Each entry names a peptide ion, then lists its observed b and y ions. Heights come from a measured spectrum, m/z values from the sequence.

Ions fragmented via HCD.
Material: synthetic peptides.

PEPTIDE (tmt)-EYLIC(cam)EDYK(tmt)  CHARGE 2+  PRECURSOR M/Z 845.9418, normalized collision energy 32
> 359.213;509 b1
> 376.276;300 y1
> 522.276;509 b2
> 539.339;999 y2
> 635.360;669 b3
> 654.366;210 y3
> 748.444;430 b4
> 783.409;130 y4
> 908.475;110 b5
> 943.439;490 y5
> 1037.517;110 b6
> 1056.523;370 y6
> 1152.544;559 b7
> 1169.607;180 y7
> 1315.608;100 b8
> 1332.671;240 y8

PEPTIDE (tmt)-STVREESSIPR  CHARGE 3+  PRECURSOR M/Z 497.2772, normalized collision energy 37
> 136.589;30 y2++
> 175.119;799 y1
> 272.172;450 y2
> 317.202;90 b1
> 337.213;180 b4++
> 385.256;150 y3
> 401.735;60 b5++
> 418.250;450 b2
> 466.256;280 b6++
> 472.288;360 y4
> 509.772;200 b7++
> 517.318;330 b3
> 536.791;70 y9++
> 553.288;999 b8++
> 559.320;689 y5
> 587.315;160 y10++
> 609.830;390 b9++
> 658.356;330 b10++
> 688.362;400 y6
> 817.405;380 y7
> 1105.569;120 b8

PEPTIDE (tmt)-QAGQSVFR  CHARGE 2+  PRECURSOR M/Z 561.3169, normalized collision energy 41
> 175.119;999 y1
> 322.187;70 y2
> 358.229;270 b1
> 421.256;40 y3
> 429.266;160 b2
> 486.287;170 b3
> 508.288;50 y4
> 614.346;290 b4
> 693.368;120 y6
> 701.378;539 b5
> 764.405;260 y7
> 800.446;160 b6

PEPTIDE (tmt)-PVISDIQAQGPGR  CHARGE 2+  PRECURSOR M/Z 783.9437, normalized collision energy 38
> 175.119;244 y1
> 327.223;73 b1
> 329.193;171 y3
> 386.215;317 y4
> 426.291;926 b2
> 514.273;122 y5
> 539.375;414 b3
> 585.310;171 y6
> 626.407;122 b4
> 713.369;122 y7
> 741.434;901 b5
> 826.453;999 y8
> 854.518;195 b6
> 941.480;97 y9
> 982.577;195 b7
> 1028.512;341 y10
> 1053.614;122 b8
> 1141.596;244 y11
> 1181.673;73 b9
> 1238.694;49 b10
> 1240.664;122 y12